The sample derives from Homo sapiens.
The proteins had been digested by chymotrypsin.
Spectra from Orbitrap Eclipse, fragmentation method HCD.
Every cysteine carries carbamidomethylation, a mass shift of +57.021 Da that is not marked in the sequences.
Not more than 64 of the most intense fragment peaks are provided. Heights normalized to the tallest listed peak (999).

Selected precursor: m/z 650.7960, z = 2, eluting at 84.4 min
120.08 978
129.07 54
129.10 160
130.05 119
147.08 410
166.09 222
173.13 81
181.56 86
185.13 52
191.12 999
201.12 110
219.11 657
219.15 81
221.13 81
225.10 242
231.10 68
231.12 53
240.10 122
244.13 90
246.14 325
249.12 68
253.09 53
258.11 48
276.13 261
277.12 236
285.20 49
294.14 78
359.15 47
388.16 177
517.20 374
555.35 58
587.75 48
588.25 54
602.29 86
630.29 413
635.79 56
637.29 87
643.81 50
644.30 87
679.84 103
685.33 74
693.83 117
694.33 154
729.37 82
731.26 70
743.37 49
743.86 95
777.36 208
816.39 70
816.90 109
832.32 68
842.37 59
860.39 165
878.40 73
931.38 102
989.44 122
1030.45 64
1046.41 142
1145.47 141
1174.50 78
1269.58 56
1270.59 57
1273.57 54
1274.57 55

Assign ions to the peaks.
F immonium 120.08; b5 630.29; b4 517.20; y2-H2O 276.13; b2 225.10; y2-NH3 277.12; y1 166.09; b6 777.36; b3 388.16; b7-H2O 860.39; b8-H2O 989.44; a5 602.29; y2 294.14; b7 878.40; internal TEQ 359.15

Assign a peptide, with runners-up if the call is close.
SHYEIFTEQF, 99%

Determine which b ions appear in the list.
b2, b3, b4, b5, b6 and b7.

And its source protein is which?
Ketimine reductase mu-crystallin (CRYM, Q14894), residues 150 to 159.